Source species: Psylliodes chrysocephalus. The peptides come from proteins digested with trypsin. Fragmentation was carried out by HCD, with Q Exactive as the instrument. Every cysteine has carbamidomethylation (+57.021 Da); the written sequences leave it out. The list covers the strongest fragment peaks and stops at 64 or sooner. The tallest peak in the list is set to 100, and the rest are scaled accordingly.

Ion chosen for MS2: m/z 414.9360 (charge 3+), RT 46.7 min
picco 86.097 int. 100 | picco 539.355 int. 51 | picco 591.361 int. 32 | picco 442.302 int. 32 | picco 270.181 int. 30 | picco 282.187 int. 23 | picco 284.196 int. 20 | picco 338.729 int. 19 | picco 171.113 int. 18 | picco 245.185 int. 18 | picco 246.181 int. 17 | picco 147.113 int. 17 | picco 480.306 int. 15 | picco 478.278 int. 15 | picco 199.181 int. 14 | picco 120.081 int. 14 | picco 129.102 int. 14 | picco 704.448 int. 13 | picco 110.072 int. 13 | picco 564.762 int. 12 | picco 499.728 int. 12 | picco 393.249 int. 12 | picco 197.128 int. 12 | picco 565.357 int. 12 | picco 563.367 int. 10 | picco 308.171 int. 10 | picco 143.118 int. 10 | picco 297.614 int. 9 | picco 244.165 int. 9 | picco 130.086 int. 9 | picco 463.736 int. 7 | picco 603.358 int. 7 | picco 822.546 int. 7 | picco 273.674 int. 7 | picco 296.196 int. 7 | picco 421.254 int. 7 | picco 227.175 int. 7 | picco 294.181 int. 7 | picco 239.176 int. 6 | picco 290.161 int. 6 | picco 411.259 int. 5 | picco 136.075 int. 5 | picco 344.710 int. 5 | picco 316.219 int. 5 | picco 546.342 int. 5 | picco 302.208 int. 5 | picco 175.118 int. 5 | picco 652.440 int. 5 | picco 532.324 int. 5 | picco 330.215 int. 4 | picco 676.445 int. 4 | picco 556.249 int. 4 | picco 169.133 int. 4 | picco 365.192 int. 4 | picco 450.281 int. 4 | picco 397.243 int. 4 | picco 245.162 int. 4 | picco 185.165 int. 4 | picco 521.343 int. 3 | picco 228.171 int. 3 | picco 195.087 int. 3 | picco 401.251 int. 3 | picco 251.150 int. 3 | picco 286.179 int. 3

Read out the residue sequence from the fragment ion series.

The precursor m/z of 414.9360 at charge 3+ translates to a neutral mass of 1241.786 Da.

y series (read from the C-terminus; start 19.018, water plus a proton):
y1 147.113: +128.095 = K
y2 246.181: +99.068 = V
y4 442.302: +196.121 = a gap (could be P + V, in either order)
y5 539.355: +97.053 = P
y6 652.440: +113.085 = L/I
y8 822.546: +170.106 = a gap (could be A + V, or G + L/I, in either order)
Subtracting the last y ion from MH+: 420.25 = a gap, left open

The b ions, taken from the N-terminus, build up from a proton (1.007):
b2 171.113: +170.106 = a gap (could be A + V, or G + L/I, in either order)
b3 284.196: +113.083 = L/I
b4 421.254: +137.058 = H
b5 478.278: +57.024 = G
b6 591.361: +113.083 = L/I
b7 704.448: +113.087 = L/I

Result: [170.106 Da]LHGLLP[196.121 Da]VK, incomplete where a mass is shown. Each L may be isoleucine.

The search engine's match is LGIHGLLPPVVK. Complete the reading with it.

Gap 170.106 -> LG (170.106)
Gap 196.121 -> PV (196.121)
Peptide mass: 1241.786 Da (calculated).

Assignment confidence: near certain, 99%
Marked peaks: 86.097 immonium L/I, 539.355 y5, 591.361 b6, 442.302 y4, 270.181 y5^2+, 284.196 b3, 171.113 b2, 246.181 y2, 147.113 y1, 480.306 y9^2+, 478.278 b5, 199.181 internal LL-CO, 129.102 y1-H2O, 704.448 b7, 110.072 immonium H, 393.249 internal PPVV, 197.128 internal PV, 565.357 y11^2+, 563.367 a6, 308.171 internal GIH, 143.118 a2, 130.086 y1-NH3, 822.546 y8, 296.196 internal PVV, 421.254 b4, 227.175 internal LL, 294.181 internal PPV, 652.440 y6, 169.133 internal PV-CO, 365.192 internal GIHG, 450.281 a5, 228.171 y2-H2O, 195.087 internal HG, 401.251 b8^2+, 251.150 internal IH